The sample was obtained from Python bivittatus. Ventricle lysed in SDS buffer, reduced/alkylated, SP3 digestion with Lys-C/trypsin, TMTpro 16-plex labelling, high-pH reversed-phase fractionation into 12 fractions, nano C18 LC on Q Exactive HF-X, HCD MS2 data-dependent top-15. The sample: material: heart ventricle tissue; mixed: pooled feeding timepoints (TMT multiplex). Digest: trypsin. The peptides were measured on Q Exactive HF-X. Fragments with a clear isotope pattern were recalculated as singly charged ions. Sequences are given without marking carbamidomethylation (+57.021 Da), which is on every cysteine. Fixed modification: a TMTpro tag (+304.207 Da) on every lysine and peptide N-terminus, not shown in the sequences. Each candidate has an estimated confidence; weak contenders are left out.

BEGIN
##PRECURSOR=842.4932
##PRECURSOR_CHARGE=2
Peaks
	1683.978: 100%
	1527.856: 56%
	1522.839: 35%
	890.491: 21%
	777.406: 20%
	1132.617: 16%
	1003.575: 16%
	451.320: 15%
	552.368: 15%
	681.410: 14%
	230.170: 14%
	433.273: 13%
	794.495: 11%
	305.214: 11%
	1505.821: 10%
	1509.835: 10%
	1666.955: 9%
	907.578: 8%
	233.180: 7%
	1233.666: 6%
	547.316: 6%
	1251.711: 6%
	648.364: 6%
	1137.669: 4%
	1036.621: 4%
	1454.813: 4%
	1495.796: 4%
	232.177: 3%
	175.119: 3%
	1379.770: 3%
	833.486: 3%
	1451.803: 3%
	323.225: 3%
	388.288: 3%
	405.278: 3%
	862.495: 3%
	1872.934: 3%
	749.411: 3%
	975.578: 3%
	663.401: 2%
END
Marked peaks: 305.214: intact tag | 405.278: a(1) | 433.273: b(1) | 451.320: y(1) | 547.316: b(2) | 552.368: y(2) | 648.364: b(3) | 663.401: y(3)-H2O | 681.410: y(3) | 749.411: a(4) | 777.406: b(4) | 794.495: y(4) | 833.486: p-H2O(2+) | 862.495: a(5) | 890.491: b(5) | 907.578: y(5) | 975.578: a(6) | 1003.575: b(6) | 1036.621: y(6) | 1132.617: b(7) | 1137.669: y(7) | 1233.666: b(8) | 1251.711: y(8) | 1683.978: p
Hits:
* QNTELLETK (0.99)
PTMs: only the fixed ones
Chemical formula: C61[13C]14H128N14[15N]4O24
Calculated monoisotopic mass: 1682.9700 Da
Mass error: +1.1 ppm
Explained intensity: 65%
Backbone bonds with an ion: 8 of 8
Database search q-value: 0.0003
Organism: Python bivittatus